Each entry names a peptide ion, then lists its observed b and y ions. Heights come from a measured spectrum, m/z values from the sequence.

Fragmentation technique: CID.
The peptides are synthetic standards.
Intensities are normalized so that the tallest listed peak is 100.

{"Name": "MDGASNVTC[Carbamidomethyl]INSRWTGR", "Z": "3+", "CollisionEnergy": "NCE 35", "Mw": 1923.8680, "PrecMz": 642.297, "ms2": [[247.075, 7.00, "b2"], [304.096, 5.00, "b3"], [375.133, 4.00, "b4"], [381.704, 1.00, "y6++"], [438.725, 5.00, "y7++"], [495.267, 3.00, "y8++"], [575.283, 9.00, "y9++"], [576.208, 3.00, "b6"], [675.369, 24.00, "y5"], [732.362, 31.01, "y12++"], [776.324, 100.00, "b8"], [811.397, 11.00, "y14++"], [839.908, 100.00, "y15++"], [897.421, 73.00, "y16++"]]}

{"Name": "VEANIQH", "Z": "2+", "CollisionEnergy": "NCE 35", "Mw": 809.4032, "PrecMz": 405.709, "ms2": [[156.077, 4.48, "y1"], [229.118, 56.71, "b2"], [284.135, 4.48, "y2"], [300.155, 5.97, "b3"], [356.175, 1.49, "y6++"], [397.219, 20.90, "y3"], [511.262, 11.94, "y4"], [527.282, 4.48, "b5"], [582.299, 100.00, "y5"], [655.341, 2.99, "b6"], [711.342, 8.96, "y6"]]}

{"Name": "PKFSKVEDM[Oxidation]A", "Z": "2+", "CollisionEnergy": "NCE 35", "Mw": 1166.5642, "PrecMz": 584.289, "ms2": [[226.155, 25.00, "b2"], [237.090, 14.00, "y2"], [344.213, 1.00, "b6++"], [352.117, 14.00, "y3"], [354.665, 3.00, "y6++"], [373.223, 22.00, "b3"], [398.181, 5.00, "y7++"], [408.734, 2.00, "b7++"], [460.255, 11.00, "b4"], [466.248, 9.00, "b8++"], [471.715, 9.00, "y8++"], [481.160, 16.00, "y4"], [535.763, 41.99, "y9++"], [539.766, 71.00, "b9++"], [588.350, 2.00, "b5"], [687.419, 22.00, "b6"], [708.323, 12.00, "y6"], [795.355, 33.01, "y7"], [816.461, 21.00, "b7"], [931.488, 37.01, "b8"], [942.424, 100.00, "y8"], [1070.519, 3.00, "y9"]]}